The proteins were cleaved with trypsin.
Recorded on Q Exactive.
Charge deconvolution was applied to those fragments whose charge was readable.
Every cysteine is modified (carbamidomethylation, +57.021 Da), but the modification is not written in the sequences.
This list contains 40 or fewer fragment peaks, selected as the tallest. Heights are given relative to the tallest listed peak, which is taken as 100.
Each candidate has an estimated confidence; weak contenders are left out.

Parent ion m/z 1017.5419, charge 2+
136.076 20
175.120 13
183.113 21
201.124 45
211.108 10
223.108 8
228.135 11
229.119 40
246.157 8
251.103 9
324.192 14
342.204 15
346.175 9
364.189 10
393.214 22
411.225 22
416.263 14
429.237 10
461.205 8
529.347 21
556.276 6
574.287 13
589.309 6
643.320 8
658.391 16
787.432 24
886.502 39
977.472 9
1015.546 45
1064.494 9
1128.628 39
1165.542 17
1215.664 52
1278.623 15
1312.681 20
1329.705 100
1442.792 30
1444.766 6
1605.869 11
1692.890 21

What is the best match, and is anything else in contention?
EVLSYLNSLEVEELGLAR
Assignment confidence: 99%

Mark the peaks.
136.076 → imm Y
175.120 → y1
201.124 → a2
211.108 → b2-H2O
223.108 → int. SY-CO
228.135 → int. LN
229.119 → b2
246.157 → y2
251.103 → int. SY
324.192 → b3-H2O
342.204 → b3
346.175 → int. LSY-H2O
364.189 → int. LSY
411.225 → b4-H2O
416.263 → y4
429.237 → b4
529.347 → y5
574.287 → b5-H2O
658.391 → y6
787.432 → y7
886.502 → y8
1015.546 → y9
1128.628 → y10
1215.664 → y11
1312.681 → y12-NH3
1329.705 → y12
1442.792 → y13
1605.869 → y14
1692.890 → y15

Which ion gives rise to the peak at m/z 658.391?
Identity of m/z 658.391: y6 - the last 6 residues (ELGLAR), charge 1+.